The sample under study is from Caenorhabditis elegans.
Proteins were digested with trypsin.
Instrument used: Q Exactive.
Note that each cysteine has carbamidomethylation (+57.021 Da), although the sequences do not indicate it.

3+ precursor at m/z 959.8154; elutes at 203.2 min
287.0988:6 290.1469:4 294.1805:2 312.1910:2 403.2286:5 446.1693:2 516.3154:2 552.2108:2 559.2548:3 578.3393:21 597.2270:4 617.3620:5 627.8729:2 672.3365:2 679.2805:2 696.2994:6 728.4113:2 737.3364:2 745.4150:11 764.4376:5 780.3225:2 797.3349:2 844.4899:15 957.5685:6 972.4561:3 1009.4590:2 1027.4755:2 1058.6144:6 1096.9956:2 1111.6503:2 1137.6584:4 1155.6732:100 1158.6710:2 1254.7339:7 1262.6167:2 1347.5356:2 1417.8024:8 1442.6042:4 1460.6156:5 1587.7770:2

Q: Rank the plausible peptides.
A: GNDFYVTGESYGGIYVPTLVQTILDR
Match probability: 99%
Also possible: -

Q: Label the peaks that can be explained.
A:
290.1469 y(2)
403.2286 y(3)
516.3154 y(4)
617.3620 y(5)
745.4150 y(6)
844.4899 y(7)
957.5685 y(8)
1058.6144 y(9)
1155.6732 y(10)
578.3393 y(10)++
1254.7339 y(11)
627.8729 y(11)++
1417.8024 y(12)
287.0988 b(3)
597.2270 b(5)
696.2994 b(6)
797.3349 b(7)
1347.5356 b(13)
1460.6156 b(14)
1137.6584 y(10)-H2O
679.2805 b(6)-NH3
780.3225 b(7)-NH3
1442.6042 b(14)-H2O
294.1805 int(PTL-H2O)
312.1910 int(PTL)

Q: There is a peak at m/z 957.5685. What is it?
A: The peak at m/z 957.5685 belongs to y(8), i.e. the last 8 residues (LVQTILDR), charge 1+.